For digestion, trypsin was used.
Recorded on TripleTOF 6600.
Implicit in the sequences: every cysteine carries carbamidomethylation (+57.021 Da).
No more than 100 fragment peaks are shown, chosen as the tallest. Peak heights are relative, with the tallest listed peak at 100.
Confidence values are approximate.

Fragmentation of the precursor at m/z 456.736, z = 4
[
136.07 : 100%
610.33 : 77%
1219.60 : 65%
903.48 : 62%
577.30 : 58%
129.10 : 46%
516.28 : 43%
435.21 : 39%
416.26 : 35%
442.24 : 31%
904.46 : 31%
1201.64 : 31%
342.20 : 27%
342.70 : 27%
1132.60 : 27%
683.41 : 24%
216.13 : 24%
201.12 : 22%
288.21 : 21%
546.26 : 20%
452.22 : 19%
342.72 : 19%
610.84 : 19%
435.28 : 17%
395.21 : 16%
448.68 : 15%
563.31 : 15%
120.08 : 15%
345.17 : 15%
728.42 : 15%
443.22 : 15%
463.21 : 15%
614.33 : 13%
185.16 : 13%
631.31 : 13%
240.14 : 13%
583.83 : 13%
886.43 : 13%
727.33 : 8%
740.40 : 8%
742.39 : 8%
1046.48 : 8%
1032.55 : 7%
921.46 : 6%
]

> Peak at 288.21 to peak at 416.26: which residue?
gap=128.05; residue=glutamine (Q); residue mass=128.06

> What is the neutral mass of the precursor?
With 1.00728 as the proton mass, (m/z − 1.00728) × 4 = 1822.915 Da.

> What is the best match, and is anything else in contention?
1. SKEPYSTKPQDFQIR 99%

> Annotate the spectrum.
imm Y at 136.07, b2+ at 216.13, y2+ at 288.21, b3+ at 345.17, y6-NH3++ at 395.21, y3+ at 416.26, b4+ at 442.24, y7-H2O++ at 443.22, y7++ at 452.22, y8++ at 516.28, internal PYSTK at 577.30, y10++ at 610.33, b11++ at 631.31, y12++ at 740.40, y7-NH3+ at 886.43, y7+ at 903.48, b8-NH3+ at 904.46, b8+ at 921.46, y9+ at 1132.60, y10-H2O+ at 1201.64, y10+ at 1219.60